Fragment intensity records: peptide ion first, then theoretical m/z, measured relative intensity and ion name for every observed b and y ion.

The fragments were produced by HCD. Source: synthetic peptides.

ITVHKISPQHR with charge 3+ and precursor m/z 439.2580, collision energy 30
156.593 : 10 (y2++)
175.119 : 160 (y1)
215.139 : 180 (b2)
269.148 : 170 (y4++)
312.178 : 100 (y2)
312.664 : 70 (y5++)
433.254 : 190 (y7++)
440.236 : 80 (y3)
451.266 : 30 (b4)
501.783 : 1000 (y8++)
537.289 : 370 (y4)
551.317 : 310 (y9++)
579.361 : 110 (b5)
601.841 : 640 (y10++)
624.321 : 540 (y5)
692.445 : 10 (b6)
737.405 : 710 (y6)
865.500 : 490 (y7)
1002.559 : 40 (y8)

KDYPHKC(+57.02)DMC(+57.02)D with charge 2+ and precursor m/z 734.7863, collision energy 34
134.045 : 50 (y1)
244.129 : 400 (b2)
294.075 : 1000 (y2)
407.193 : 620 (b3)
425.116 : 180 (y3)
483.167 : 170 (y7++)
504.245 : 60 (b4)
522.732 : 210 (b8++)
531.694 : 220 (y8++)
588.252 : 280 (b9++)
613.225 : 240 (y9++)
641.304 : 380 (b5)
668.268 : 450 (b10++)
670.739 : 80 (y10++)
700.174 : 120 (y5)
769.399 : 200 (b6)
828.268 : 420 (y6)
965.327 : 340 (y7)
1044.457 : 180 (b8)
1062.380 : 730 (y8)
1175.497 : 210 (b9)
1225.443 : 150 (y9)
1340.470 : 60 (y10)

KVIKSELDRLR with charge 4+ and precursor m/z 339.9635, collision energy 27
175.119 : 140 (y1)
222.656 : 120 (y3++)
228.171 : 20 (b2)
280.169 : 30 (y4++)
288.203 : 50 (y2)
296.835 : 20 (y7+++)
336.711 : 300 (y5++)
339.533 : 70 (y8+++)
341.255 : 30 (b3)
377.228 : 130 (y9+++)
401.233 : 190 (y6++)
410.251 : 250 (y10+++)
444.304 : 30 (y3)
444.749 : 820 (y7++)
508.796 : 1000 (y8++)
565.338 : 280 (y9++)

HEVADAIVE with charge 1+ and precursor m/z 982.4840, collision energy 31
267.109 : 790 (b2)
366.177 : 430 (b3)
437.214 : 260 (b4)
552.241 : 520 (b5)
623.278 : 1000 (b6)
736.362 : 940 (b7)
835.431 : 370 (b8)

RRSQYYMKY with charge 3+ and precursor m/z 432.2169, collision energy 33
157.108 : 11 (b2++)
182.081 : 489 (y1)
264.654 : 56 (b4++)
310.176 : 89 (y2)
313.210 : 11 (b2)
346.185 : 278 (b5++)
400.242 : 22 (b3)
427.717 : 911 (b6++)
441.217 : 33 (y3)
493.237 : 589 (b7++)
557.285 : 1000 (b8++)
604.280 : 22 (y4)
691.363 : 44 (b5)
854.427 : 122 (b6)
985.467 : 33 (b7)

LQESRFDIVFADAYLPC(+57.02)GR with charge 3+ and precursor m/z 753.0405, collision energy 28
175.119 : 20 (y1)
232.140 : 20 (y2)
242.150 : 70 (b2)
245.116 : 60 (y4++)
301.658 : 30 (y5++)
371.193 : 20 (b3)
392.171 : 20 (y3)
438.714 : 70 (b7++)
489.224 : 1000 (y4)
495.256 : 130 (b8++)
544.790 : 140 (b9++)
585.274 : 20 (y10++)
602.308 : 370 (y5)
614.326 : 10 (b5)
618.325 : 90 (b10++)
653.843 : 50 (b11++)
711.357 : 250 (b12++)
746.875 : 100 (b13++)
765.371 : 560 (y6)
828.407 : 20 (b14++)
836.408 : 210 (y7)
876.421 : 130 (b7)
951.435 : 370 (y8)
989.505 : 260 (b8)
1008.486 : 50 (y17++)
1022.472 : 200 (y9)
1088.573 : 430 (b9)
1169.541 : 130 (y10)
1235.642 : 70 (b10)
1306.679 : 20 (b11)
1421.706 : 20 (b12)
1492.743 : 40 (b13)
1655.806 : 10 (b14)

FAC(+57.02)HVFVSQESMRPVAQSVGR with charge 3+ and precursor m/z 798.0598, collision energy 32
175.119 : 72 (y1)
219.113 : 43 (b2)
379.143 : 101 (b3)
418.241 : 14 (y4)
516.202 : 159 (b4)
594.319 : 116 (y11++)
615.271 : 159 (b5)
658.841 : 29 (y12++)
722.870 : 29 (y13++)
762.339 : 58 (b6)
766.386 : 275 (y14++)
790.361 : 14 (b13++)
813.458 : 145 (y8)
815.920 : 261 (y15++)
861.408 : 29 (b7)
889.454 : 1000 (y16++)
938.989 : 536 (y17++)
1007.518 : 246 (y18++)
1087.533 : 72 (y19++)

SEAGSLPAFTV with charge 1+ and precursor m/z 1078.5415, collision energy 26
345.140 : 10 (b4)
366.202 : 40 (y3)
432.173 : 20 (b5)
534.292 : 1000 (y5)
545.257 : 80 (b6)
642.309 : 20 (b7)
647.376 : 70 (y6)
713.346 : 40 (b8)
860.415 : 80 (b9)
862.467 : 30 (y9)
961.463 : 40 (b10)

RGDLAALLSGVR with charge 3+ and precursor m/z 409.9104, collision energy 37
175.119 : 300 (y1)
214.130 : 10 (b2)
274.187 : 30 (y2)
329.157 : 460 (b3)
331.209 : 220 (y3)
418.241 : 1000 (y4)
442.241 : 330 (b4)
513.278 : 550 (b5)
531.325 : 630 (y5)
584.315 : 880 (b6)
644.409 : 130 (y6)
697.399 : 250 (b7)
715.446 : 60 (y7)

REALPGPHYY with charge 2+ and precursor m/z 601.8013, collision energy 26
312.677 : 10 (b6++)
345.145 : 100 (y2)
361.203 : 30 (b7++)
429.733 : 1000 (b8++)
470.272 : 190 (b4)
482.203 : 30 (y3)
511.264 : 580 (b9++)
567.325 : 20 (b5)
579.256 : 30 (y4)
624.346 : 200 (b6)
636.278 : 10 (y5)
721.399 : 50 (b7)
733.330 : 120 (y6)
858.458 : 110 (b8)